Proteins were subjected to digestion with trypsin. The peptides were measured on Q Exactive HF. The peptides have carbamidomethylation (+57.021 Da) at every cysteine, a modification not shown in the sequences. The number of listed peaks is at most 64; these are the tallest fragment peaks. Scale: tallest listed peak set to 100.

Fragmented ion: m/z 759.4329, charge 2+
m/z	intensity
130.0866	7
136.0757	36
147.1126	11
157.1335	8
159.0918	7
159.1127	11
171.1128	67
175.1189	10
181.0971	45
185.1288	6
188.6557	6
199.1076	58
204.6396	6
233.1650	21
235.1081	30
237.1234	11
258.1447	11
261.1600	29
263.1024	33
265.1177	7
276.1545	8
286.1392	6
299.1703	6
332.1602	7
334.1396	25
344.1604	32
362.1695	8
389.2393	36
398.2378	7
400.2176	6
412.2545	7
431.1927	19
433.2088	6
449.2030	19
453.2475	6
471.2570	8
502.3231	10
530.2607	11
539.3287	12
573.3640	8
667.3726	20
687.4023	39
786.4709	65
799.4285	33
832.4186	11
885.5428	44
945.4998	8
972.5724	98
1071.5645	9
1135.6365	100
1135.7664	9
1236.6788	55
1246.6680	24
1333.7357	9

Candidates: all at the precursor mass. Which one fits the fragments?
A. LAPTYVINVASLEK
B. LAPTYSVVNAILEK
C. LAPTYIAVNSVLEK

Select B (LAPTYSVVNAILEK). Matched b and y ions by option: 9 for A, 15 for B and 9 for C.

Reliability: secure
Annotation: 130.0866 y1-NH3 | 136.0757 immonium Y | 147.1126 y1 | 157.1335 a2 | 171.1128 int. PT-CO | 181.0971 int. PT-H2O | 185.1288 b2 | 199.1076 int. PT | 237.1234 int. TY-CO | 258.1447 y2-H2O | 265.1177 int. TY | 276.1545 y2 | 299.1703 int. NAI | 344.1604 int. PTY-H2O | 362.1695 int. PTY | 389.2393 y3 | 398.2378 int. VNAI | 400.2176 int. SVVN | 412.2545 int. NAIL | 433.2088 int. APTY | 449.2030 int. PTYS | 502.3231 y4 | 573.3640 y5 | 667.3726 y12 2+ | 687.4023 y6 | 786.4709 y7 | 885.5428 y8 | 945.4998 b9 | 972.5724 y9 | 1135.6365 y10 | 1236.6788 y11 | 1333.7357 y12